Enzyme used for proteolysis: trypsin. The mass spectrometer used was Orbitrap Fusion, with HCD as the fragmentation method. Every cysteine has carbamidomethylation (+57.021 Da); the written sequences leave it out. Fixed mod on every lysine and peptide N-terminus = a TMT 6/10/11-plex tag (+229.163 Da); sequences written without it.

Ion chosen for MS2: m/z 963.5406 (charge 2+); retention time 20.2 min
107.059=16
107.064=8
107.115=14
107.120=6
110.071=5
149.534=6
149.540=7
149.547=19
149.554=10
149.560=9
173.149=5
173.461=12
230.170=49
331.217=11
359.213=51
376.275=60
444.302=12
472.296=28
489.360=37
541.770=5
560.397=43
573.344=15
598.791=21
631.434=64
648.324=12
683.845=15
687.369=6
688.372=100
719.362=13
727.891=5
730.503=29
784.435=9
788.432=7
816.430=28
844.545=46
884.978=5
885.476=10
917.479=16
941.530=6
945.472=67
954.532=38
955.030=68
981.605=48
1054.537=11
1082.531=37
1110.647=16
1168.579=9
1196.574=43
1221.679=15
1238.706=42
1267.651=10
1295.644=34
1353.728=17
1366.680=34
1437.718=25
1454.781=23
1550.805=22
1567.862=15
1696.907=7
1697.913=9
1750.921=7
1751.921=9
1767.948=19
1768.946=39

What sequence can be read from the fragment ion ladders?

The neutral mass calculated from the precursor m/z 963.5406 and charge 2+ is 1925.067 Da.

y ladder as read from the C-terminus, with water plus a proton (19.018) as the base:
y1 376.275: +357.257 = K(+229.16)
y2 489.360: +113.085 = L/I
y3 560.397: +71.037 = A
y4 631.434: +71.037 = A
y5 730.503: +99.069 = V
y6 844.545: +114.042 = N
y7 981.605: +137.060 = H
y8 1110.647: +129.042 = E
y9 1238.706: +128.059 = Q
y10 1353.728: +115.022 = D
y11 1454.781: +101.053 = T
y12 1567.862: +113.081 = L/I
Last y -> MH+ (whole peptide): 358.21 = E with the terminal +229.16

From a start of one proton (1.007), the b ions read from the N-terminal end:
b1 359.213: +358.206 = E with the terminal +229.16
b2 472.296: +113.083 = L/I
b3 573.344: +101.048 = T
b4 688.372: +115.028 = D
b5 816.430: +128.058 = Q
b6 945.472: +129.042 = E
b7 1082.531: +137.059 = H
b8 1196.574: +114.043 = N
b9 1295.644: +99.070 = V
b10 1366.680: +71.036 = A
b11 1437.718: +71.038 = A
b12 1550.805: +113.087 = L/I
Beyond the last b ion, up to the whole peptide (MH+, less water): 357.26 = K(+229.16)

The peptide that matches is EITDQEHNVAALK, with a calculated mass of 1925.062 Da. The ladders do not distinguish L from I.

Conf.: 0.99
Assigned peaks: imm. H (110.071); intact tag (230.170); a1 (331.217); b1 (359.213); y1 (376.275); a2 (444.302); b2 (472.296); y2 (489.360); b7^2+ (541.770); y3 (560.397); b3 (573.344); b8^2+ (598.791); y4 (631.434); b9^2+ (648.324); b10^2+ (683.845); b4 (688.372); b11^2+ (719.362); y11^2+ (727.891); y5 (730.503); y12^2+ (784.435); a5 (788.432); b5 (816.430); y6 (844.545); a6 (917.479); b6 (945.472); p-H2O^2+ (954.532); p-NH3^2+ (955.030); y7 (981.605); a7 (1054.537); b7 (1082.531); y8 (1110.647); a8 (1168.579); b8 (1196.574); y9-NH3 (1221.679); y9 (1238.706); a9 (1267.651); b9 (1295.644); y10 (1353.728); b10 (1366.680); b11 (1437.718); y11 (1454.781); b12 (1550.805); y12 (1567.862)